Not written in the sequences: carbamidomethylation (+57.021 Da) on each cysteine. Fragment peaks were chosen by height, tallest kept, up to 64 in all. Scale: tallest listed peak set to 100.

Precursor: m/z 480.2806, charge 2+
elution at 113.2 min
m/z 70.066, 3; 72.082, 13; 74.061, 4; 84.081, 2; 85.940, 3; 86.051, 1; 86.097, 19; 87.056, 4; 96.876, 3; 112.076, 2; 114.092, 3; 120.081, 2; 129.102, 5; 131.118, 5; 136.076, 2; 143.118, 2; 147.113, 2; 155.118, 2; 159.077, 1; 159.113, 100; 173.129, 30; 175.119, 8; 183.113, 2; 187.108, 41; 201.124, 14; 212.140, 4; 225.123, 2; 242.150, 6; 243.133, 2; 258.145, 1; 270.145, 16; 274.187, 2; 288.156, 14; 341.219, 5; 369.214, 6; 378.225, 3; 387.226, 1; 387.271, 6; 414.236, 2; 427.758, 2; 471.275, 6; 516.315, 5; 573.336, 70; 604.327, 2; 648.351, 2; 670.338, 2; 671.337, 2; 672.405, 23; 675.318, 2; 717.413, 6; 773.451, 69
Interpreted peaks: 175.12: y1, 274.19: y2, 387.27: y3, 516.32: y4, 573.34: y5, 672.41: y6, 773.45: y7, 187.11: b2, 288.16: b3, 387.23: b4, 378.23: y7-18^2+, 427.76: y8-18^2+, 270.15: b3-18, 369.21: b4-18, 159.11: a2, 471.28: prec-18^2+, 173.13: int. VT-28, 183.11: int. VT-18, 201.12: int. VT, 225.12: int. EL-18, 243.13: int. EL, 258.15: int. TVG, 72.08: imm. V, 74.06: imm. T, 86.10: imm. L/I
Interpretation: SVTVGELVR, probability 0.99
Modified residues: none
Calculated monoisotopic mass: 958.5447 Da
Mass error: +2.0 ppm
Cleavages seen: 7 of 8
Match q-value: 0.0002
Precursor neutral mass: 958.547 Da

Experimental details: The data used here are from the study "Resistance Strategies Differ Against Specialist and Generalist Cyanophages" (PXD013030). Recorded for this sample: organism: Synechococcus; treatment: cyanophage infection. Proteolysis: trypsin. Tandem mass spectra were obtained on Q Exactive by means of HCD fragmentation.